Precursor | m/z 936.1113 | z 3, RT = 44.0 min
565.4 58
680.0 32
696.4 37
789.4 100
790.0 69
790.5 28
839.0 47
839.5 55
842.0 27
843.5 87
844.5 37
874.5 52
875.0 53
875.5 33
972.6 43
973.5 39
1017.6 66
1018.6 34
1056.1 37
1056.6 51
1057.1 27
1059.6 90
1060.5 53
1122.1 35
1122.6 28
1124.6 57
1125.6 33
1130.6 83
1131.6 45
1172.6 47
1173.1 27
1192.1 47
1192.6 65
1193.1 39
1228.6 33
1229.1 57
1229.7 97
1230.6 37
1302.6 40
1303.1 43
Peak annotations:
  565.4 y5
  696.4 y6
  843.5 y7
  972.6 y8
  1059.6 y9
  1130.6 y10
  1229.7 y11
  842.0 y15 2+
  1124.6 b12
  789.4 b16 2+
  839.0 b17 2+
  874.5 b18 2+
  1056.1 b21 2+
  844.5 y7 isotope
  1060.5 y9 isotope
  1125.6 b12 isotope
  1131.6 y10 isotope
  1230.6 y11 isotope
Assignment: GGETGPMGPLNLPEQVVASEFMTMEGK
Estimated confidence: strong
Formula: C120H192N30O41S3 | Mass error: +3.5 ppm | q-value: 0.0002 | Source protein: Methionine--tRNA ligase (metG, B7GP85) | Organism: Bifidobacterium longum | Neutral mass: 2805.312 Da

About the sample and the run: Organisms in this study: Bifidobacterium longum subsp. infantis and Bifidobacterium longum subsp. infantis ATCC 15697 = JCM 1222 = DSM 20088. Sample details: strain: ATCC 15697 (UMA 272); material: cells; medium: modified MRS with L-cysteine 0.03% only; time: mid-exponential phase. Protease for the digest: trypsin. The data come from Orbitrap Fusion. The fragment scans are low resolution (about ±0.5 m/z).